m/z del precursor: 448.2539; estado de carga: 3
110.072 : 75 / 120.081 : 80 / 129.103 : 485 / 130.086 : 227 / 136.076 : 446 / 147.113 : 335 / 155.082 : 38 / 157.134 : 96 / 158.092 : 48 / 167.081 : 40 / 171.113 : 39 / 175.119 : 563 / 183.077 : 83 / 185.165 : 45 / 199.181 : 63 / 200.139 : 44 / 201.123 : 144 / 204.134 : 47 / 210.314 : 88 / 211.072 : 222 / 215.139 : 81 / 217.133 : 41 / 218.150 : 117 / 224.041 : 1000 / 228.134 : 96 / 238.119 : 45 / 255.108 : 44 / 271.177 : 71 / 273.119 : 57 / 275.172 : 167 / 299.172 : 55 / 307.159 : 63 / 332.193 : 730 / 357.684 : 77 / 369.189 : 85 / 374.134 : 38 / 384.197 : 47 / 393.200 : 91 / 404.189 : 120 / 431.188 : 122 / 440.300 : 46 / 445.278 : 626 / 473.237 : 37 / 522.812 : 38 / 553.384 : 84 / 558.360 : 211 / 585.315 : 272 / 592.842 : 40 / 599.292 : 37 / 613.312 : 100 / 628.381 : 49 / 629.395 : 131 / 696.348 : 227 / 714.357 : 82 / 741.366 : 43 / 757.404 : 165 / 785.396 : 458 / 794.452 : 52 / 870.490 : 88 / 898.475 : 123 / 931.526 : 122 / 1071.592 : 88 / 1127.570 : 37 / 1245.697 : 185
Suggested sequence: PDRPFTAIIGGAK
Certainty: firm
Other possibilities: none in contention
Molecular formula: C61H99N17O17
Mass error: -0.5 ppm
Matched intensity: 57%
Bond coverage: 10 of 12
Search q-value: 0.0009
Organism: Bacillus subtilis
Peptide ends: one end was not made by the enzyme
Order not shown by the fragments: D2-R3, P4-F5
Labelled peaks:
120.081  Imm-F
129.103  y1-H2O
130.086  y1-NH3
147.113  y1
171.113  IG internal
200.139  y2-H2O
201.123  y2-NH3
218.150  y2
228.134  IGG internal
275.172  y3
299.172  IGGA internal
307.159  b5++
332.193  y4
357.684  b6++
369.189  b3
384.197  b7-H2O++
393.200  b7++
445.278  y5
558.360  y6
585.315  a5
613.312  b5
629.395  y7
696.348  b6-H2O
714.357  b6
757.404  a7
785.396  b7
870.490  a8
898.475  b8
1245.697  y12

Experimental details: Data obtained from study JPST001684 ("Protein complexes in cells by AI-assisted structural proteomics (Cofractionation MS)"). Derived from Bacillus subtilis subsp. subtilis str. 168. Sample details: strain: 168. Protein digestion was performed with trypsin. The spectra were recorded on Q Exactive.